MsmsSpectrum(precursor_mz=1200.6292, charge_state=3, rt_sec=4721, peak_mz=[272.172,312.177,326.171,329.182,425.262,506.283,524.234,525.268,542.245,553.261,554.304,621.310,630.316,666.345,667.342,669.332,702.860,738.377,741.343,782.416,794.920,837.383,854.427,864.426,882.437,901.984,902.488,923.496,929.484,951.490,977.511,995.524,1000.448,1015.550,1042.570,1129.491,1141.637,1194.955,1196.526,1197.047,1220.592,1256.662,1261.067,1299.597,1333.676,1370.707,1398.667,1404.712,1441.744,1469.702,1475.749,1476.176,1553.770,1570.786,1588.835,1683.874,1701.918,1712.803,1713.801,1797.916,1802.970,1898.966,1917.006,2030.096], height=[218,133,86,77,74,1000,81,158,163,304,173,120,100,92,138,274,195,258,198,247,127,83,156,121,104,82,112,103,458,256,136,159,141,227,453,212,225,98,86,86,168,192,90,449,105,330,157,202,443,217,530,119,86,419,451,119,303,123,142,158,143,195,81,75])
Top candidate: [Gln->pyro-Glu]-QTSGPVLERPGDLAALLTNLEANDVLFIDEIHR
Est. probability: 99%
Could also be: -
Precursor error: +0.7 ppm
Share of listed intensity explained: 65%
Cleavages seen: 23 of 32
Taxon: Cupriavidus necator
Stretches of unproven order: Q1-V6, E8-R9, P10-D12, H32-R33
Explained peaks: 312.18 = y2 | 329.18 = int LTN | 425.26 = y3 | 525.27 = a6 | 553.26 = b6 | 554.30 = y4 | 666.35 = b7 | 667.34 = b13 2+ | 669.33 = y5 | 702.86 = b14 2+ | 738.38 = b15 2+ | 782.42 = y6 | 794.92 = b16 2+ | 901.98 = b18 2+ | 902.49 = b18 2+ isotope | 923.50 = a9 | 929.48 = y7 | 951.49 = b9 | 1015.55 = b20 2+ | 1042.57 = y8 | 1141.64 = y9 | 1194.96 = parent-NH3 3+ | 1220.59 = b12 | 1256.66 = y10 | 1333.68 = b13 | 1370.71 = y11 | 1404.71 = b14 | 1441.74 = y12 | 1475.75 = b15 | 1553.77 = y13-NH3 | 1570.79 = y13 | 1588.84 = b16 | 1683.87 = y14 | 1701.92 = b17 | 1797.92 = y15 | 1802.97 = b18 | 1898.97 = y16 | 1917.01 = b19 | 2030.10 = b20

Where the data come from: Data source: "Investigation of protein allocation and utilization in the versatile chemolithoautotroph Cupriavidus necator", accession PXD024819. Sample origin: Cupriavidus necator H16. Recorded for this sample: strain: H16 (DSM 428); genome: GCA_000009285.2; material: whole cells; setting: chemostat steady state; medium: minimal medium, ammonium limitation (fructose carbon source); dilution rate: 0.25 per hour. Digestion enzyme: trypsin. The mass spectrometer used was Q Exactive HF, with HCD as the fragmentation method.